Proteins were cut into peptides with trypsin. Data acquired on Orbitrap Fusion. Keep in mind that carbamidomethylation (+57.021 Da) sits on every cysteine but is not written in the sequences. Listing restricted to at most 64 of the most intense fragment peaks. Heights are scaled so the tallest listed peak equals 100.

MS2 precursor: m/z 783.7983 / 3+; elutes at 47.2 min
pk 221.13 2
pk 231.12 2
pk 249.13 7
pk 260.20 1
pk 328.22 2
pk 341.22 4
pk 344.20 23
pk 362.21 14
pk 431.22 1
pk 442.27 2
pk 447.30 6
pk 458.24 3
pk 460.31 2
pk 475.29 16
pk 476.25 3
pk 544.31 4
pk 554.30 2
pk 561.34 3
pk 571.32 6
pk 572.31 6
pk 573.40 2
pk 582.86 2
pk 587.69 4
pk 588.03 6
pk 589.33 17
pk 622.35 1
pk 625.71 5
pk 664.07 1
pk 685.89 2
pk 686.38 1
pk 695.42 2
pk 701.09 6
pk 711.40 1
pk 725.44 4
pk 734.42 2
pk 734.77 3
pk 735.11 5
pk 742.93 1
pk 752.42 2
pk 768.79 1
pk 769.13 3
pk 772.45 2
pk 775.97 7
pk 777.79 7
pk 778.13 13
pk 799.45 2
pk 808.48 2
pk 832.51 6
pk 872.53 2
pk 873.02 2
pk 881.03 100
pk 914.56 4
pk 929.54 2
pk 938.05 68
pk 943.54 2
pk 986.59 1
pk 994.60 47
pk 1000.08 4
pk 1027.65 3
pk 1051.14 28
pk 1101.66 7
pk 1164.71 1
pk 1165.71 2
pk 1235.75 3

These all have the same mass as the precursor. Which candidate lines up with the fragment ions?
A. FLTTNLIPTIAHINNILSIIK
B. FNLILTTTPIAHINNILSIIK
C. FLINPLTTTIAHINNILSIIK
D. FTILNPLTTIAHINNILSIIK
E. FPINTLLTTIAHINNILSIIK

It's D: FTILNPLTTIAHINNILSIIK.

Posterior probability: 99%
Explained peaks: 881.03 -> y16^2, 938.05 -> y17^2, 994.60 -> y18^2, 1051.14 -> y19^2, 344.20 -> b3-H2O, 589.33 -> b5, 475.29 -> b4, 362.21 -> b3, 778.13 -> precursor-NH3^3, 249.13 -> b2, 777.79 -> precursor-H2O^3, 775.97 -> y14^2, 1101.66 -> y20^2, 572.31 -> b5-NH3, 447.30 -> a4, 832.51 -> y15^2, 571.32 -> b5-H2O, 701.09 -> y19^3, 735.11 -> y20^3 iso1, 725.44 -> y13^2, 341.22 -> int(ILN), 914.56 -> y8, 734.77 -> y20^3, 1027.65 -> y9, 1235.75 -> y11, 561.34 -> a5, 231.12 -> b2-H2O, 328.22 -> int(TIL), 929.54 -> y17-NH3^2, 460.31 -> y4, 1165.71 -> y10 iso1, 442.27 -> int(TILN), 582.86 -> y10^2, 573.40 -> y5, 1164.71 -> y10, 686.38 -> b6, 260.20 -> y2